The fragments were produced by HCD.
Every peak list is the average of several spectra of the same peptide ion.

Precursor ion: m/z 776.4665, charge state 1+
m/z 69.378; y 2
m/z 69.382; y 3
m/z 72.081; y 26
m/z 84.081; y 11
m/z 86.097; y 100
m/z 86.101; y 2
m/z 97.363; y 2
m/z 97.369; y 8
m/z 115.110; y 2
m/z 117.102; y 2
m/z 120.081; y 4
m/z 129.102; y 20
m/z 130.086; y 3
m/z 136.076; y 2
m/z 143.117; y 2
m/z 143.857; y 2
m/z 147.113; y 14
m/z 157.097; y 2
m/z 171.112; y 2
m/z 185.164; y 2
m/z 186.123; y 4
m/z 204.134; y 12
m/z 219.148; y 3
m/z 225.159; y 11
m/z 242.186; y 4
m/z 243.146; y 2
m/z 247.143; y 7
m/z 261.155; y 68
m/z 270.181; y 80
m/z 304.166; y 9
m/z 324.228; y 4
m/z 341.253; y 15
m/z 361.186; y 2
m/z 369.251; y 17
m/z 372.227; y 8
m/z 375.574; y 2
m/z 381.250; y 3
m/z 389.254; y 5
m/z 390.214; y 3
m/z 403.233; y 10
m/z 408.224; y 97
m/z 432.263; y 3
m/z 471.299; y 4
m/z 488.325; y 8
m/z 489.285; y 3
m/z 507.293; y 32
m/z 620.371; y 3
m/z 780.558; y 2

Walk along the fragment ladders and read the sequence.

The precursor m/z of 776.4665 at charge 1+ translates to a neutral mass of 775.459 Da.

From the C-terminus, the y series, with water plus one proton (19.018) as its origin:
y1 147.113: +128.095 = K
y2 204.134: +57.021 = G
y3 261.155: +57.021 = G
y4 408.224: +147.069 = F
y5 507.293: +99.069 = V
y6 620.371: +113.078 = L/I
Delta mass, final y ion to intact peptide (MH+): 156.10 = maybe R, or G + V; order not shown

Series: b; read from: N-terminus; start: a proton (1.007):
b(n) 157.097: +156.090 = maybe R, or G + V; order not shown
b(n) 270.181: +113.084 = L/I
b(n) 369.251: +99.070 = V

So far the sequence reads <156.090>LVFGGK, with masses in place of the unread parts. Read L as L or I.

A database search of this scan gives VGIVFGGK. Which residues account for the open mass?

VG accounts for the 156.090 gap (calc. 156.090).
The peptide's calculated mass is 775.459 Da.

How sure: secure
Matched peaks: V immonium 72.081, K-NH3 immonium 84.081, L/I immonium 86.097, F immonium 120.081, a2 129.102, internal GI-CO 143.117, y1 147.113, b2 157.097, internal GI 171.112, y2-H2O 186.123, y2 204.134, internal VF-CO 219.148, a3 242.186, y3-H2O 243.146, internal VF 247.143, y3 261.155, b3 270.181, internal VFG 304.166, a4 341.253, internal VFGG 361.186, b4 369.251, y4-H2O 390.214, y4 408.224, y5 507.293, y6 620.371